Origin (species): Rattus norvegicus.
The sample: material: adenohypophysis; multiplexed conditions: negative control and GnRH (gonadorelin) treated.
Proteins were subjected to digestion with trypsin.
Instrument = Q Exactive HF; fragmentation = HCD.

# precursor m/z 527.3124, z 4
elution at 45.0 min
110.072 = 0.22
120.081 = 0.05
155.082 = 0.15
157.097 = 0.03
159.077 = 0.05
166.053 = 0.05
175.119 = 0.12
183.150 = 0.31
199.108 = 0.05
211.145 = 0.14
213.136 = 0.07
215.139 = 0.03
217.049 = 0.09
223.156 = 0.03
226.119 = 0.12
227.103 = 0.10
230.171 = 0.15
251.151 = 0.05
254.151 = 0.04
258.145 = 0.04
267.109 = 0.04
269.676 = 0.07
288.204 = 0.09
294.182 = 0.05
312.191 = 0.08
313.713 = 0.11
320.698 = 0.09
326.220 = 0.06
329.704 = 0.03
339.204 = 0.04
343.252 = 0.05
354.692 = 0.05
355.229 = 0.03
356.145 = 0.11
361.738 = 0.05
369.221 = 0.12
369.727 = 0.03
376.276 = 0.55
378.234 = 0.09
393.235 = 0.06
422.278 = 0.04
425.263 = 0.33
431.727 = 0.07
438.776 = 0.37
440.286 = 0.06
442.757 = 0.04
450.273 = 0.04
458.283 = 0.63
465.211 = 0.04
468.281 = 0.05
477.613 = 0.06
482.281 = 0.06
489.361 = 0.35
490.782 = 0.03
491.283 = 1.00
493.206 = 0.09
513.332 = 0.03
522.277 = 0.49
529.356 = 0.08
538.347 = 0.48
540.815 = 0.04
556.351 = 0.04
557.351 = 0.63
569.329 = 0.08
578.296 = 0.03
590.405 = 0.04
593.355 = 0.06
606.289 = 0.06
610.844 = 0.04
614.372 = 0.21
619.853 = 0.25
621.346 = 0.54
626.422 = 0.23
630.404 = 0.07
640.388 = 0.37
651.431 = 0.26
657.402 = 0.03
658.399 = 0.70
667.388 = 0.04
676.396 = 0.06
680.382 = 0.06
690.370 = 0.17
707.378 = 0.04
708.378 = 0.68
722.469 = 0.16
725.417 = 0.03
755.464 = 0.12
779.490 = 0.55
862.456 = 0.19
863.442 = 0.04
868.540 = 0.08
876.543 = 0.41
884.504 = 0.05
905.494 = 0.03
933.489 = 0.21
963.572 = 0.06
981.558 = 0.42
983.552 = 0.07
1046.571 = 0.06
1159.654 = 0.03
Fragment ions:
491.283 y6++
658.399 b4
458.283 b2
557.351 b3
376.276 y1
981.558 y6
640.388 b4-H2O
489.361 y2
183.150 internal PL-CO
619.853 y9++
626.422 y3
110.072 imm H
230.171 cleaved tag
211.145 internal PL
313.713 y3++
356.145 internal PEE
227.103 internal PE
378.234 y4++
493.206 internal PEEH
569.329 y8++
312.191 internal TPL
529.356 a3
868.540 b6
630.404 a4
676.396 y10++
606.289 internal PEEHI
482.281 y6-H2O++
251.151 internal HI
343.252 b1
199.108 internal TP
159.077 internal TG
468.281 internal PLTGV
294.182 internal TPL-H2O
884.504 y5
267.109 internal EH
610.844 y9-H2O++
258.145 internal TGV
254.151 internal GVP
540.815 y7++
442.757 y5++
667.388 y10-H2O++
223.156 internal HI-CO
215.139 internal LT
157.097 internal GV
Matches:
- (+229.16)-LDVTPLTGVPEEHIK(+229.16)	99%
Mods: a TMT 6/10/11-plex tag on the N-terminus and a TMT 6/10/11-plex tag on K15
Theoretical neutral mass: 2105.2138 Da
Bond coverage: 14 of 14
Measured neutral mass: 2105.220 Da
Residues the ladder does not order: none